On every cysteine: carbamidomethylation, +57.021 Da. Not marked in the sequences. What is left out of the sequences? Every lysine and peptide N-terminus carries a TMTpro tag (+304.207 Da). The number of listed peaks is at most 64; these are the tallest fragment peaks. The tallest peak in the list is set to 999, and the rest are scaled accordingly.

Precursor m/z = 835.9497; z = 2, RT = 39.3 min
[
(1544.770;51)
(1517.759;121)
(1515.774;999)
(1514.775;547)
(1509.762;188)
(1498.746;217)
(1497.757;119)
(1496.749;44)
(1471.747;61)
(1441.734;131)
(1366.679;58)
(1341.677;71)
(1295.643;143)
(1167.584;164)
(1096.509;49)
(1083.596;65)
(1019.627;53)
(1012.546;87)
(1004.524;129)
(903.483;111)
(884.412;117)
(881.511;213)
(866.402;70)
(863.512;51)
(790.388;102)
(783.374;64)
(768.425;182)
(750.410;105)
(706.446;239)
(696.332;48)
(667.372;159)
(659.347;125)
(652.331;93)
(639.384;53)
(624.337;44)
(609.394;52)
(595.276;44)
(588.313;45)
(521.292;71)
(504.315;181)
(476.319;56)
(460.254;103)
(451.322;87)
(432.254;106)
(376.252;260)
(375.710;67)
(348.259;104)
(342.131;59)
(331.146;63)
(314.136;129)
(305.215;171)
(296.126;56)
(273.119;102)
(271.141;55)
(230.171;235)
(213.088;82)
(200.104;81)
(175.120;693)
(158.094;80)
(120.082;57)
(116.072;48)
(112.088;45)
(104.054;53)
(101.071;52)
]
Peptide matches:
* AQYTLMAQAVDR (prob. 99%)
PTMs: only the fixed ones
Formula: C66[13C]7H120N18[15N]2O22S
Calculated monoisotopic mass: 1669.8782 Da
Bonds covered: 9 of 11
Neutral mass: 1669.885 Da
Fragment assignments:
  101.071 Q immonium
  104.054 M immonium
  112.088 R-17 immonium
  158.094 y1-17
  175.120 y1
  200.104 int(AQ)
  271.141 int(AQA)
  273.119 y2-17
  305.215 whole tag
  331.146 int(MAQ)
  348.259 a1
  376.252 b1
  460.254 y4
  476.319 a2
  504.315 b2
  588.313 y5
  639.384 a3
  659.347 y6
  667.372 b3
  750.410 b4-18
  768.425 b4
  790.388 y7
  863.512 b5-18
  881.511 b5
  903.483 y8
  1004.524 y9
  1012.546 b6
  1083.596 b7
  1167.584 y10
  1295.643 y11

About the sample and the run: Source organism: Mus musculus. Sample details: material: medial prefrontal cortex. Proteins were subjected to digestion with trypsin. The experiment used Orbitrap Fusion Lumos as its mass spectrometer.